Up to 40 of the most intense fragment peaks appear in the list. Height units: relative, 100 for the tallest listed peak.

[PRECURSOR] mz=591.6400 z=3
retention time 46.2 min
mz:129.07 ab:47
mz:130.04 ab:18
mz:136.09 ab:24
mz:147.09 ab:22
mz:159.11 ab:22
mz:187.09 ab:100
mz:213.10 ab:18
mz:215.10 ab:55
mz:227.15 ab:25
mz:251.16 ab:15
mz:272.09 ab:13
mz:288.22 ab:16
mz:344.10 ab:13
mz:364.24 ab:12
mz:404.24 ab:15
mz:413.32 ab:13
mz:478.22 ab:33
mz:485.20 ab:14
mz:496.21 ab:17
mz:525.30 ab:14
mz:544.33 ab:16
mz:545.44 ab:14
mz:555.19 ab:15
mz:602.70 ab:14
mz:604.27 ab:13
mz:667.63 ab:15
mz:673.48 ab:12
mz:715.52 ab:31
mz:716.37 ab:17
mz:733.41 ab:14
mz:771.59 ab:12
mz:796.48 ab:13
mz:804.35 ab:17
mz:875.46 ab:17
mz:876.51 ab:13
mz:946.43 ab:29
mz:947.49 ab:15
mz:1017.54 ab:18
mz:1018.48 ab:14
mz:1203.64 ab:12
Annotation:
ion	m/z
y1 +K	147.09
y3 +KE	404.24
y6 +TEV	733.41
y7 +A	804.35
y8 +A	875.46
y9 +A	946.43
y10 +A	1017.54
y11 +W	1203.64
y11^2+	602.70
y13^2+ +PE	715.52
b2 +TL	215.10
b3 +E	344.10
y1-H2O	129.07
a2	187.09
b9^2+ or y4-H2O	485.20
imm W	159.11
y9 iso1	947.49
y10 iso1	1018.48
Match: TLEPEWAAAATEVKEK
Confidence in the match: very strong
PTMs: none
Elemental formula: C79H125N19O27
Monoisotopic mass: 1771.8992 Da
Explained intensity: 57%
Bonds covered: 10 of 15
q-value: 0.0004
Taxon: Xenopus laevis
Observed mass: 1771.898 Da
Order not shown by the fragments: T1-L2, P4-E5, T11-V13, K14-E15

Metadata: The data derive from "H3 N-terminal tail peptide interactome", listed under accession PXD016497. Taxon: Xenopus laevis. Sample details: material: egg extract; extract: biotinylated H3.3 N-terminal tail peptide pull-down, streptavidin beads. Proteolysis: trypsin. Run on Orbitrap Fusion, fragmented with HCD. Fragment m/z values are accurate only to about 0.5.